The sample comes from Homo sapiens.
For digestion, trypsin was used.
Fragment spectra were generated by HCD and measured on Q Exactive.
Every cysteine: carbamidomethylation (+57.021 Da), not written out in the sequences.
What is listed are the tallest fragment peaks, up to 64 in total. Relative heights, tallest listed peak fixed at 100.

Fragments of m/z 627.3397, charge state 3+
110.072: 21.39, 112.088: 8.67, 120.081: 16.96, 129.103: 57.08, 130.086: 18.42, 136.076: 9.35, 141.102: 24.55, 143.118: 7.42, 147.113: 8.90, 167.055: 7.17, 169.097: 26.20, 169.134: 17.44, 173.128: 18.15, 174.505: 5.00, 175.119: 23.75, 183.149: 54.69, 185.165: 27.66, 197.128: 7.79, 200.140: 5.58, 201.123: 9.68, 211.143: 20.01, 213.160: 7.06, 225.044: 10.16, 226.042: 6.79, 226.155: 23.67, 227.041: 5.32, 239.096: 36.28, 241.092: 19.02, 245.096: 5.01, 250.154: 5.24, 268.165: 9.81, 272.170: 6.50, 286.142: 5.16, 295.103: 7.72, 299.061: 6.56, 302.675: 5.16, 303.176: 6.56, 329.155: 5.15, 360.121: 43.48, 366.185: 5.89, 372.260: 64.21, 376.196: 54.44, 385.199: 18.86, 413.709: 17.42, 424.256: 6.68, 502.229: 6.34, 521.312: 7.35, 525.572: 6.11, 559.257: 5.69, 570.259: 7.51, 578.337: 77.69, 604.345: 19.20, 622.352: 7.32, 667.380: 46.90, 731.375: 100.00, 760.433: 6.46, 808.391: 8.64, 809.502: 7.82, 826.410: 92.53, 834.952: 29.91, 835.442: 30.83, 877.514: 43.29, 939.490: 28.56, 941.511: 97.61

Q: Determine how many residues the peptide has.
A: The peptide has 18 residues.

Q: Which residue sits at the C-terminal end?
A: Lysine (K).

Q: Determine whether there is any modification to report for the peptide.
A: Yes, as follows: oxidation on M8 and oxidation on M14.

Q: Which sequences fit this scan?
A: APVGPVTM[Oxidation]GLPLPM[Oxidation]DPKK - high, 98%

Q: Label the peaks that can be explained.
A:
| m/z | ion |
|---|---|
| 129.10 | y1-H2O |
| 130.09 | y1-NH3 |
| 141.10 | a2 |
| 147.11 | y1 |
| 169.10 | b2 |
| 250.15 | b3-H2O |
| 268.17 | b3 |
| 360.12 | internal PM[Oxidation]D |
| 366.19 | y6++ |
| 372.26 | y3 |
| 502.23 | internal PVTM[Oxidation]G |
| 521.31 | b6 |
| 570.26 | internal PLPM[Oxidation]D |
| 604.35 | b7-H2O |
| 622.35 | b7 |
| 667.38 | y6-CH4SO |
| 731.38 | y6 |
| 808.39 | b9-H2O |
| 826.41 | b9 |
| 877.51 | y8-CH4SO |
| 939.49 | b10 |
| 941.51 | y8 |

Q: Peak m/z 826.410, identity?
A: The ion b9 accounts for m/z 826.410: the first 9 residues (APVGPVTMG), charge 1+.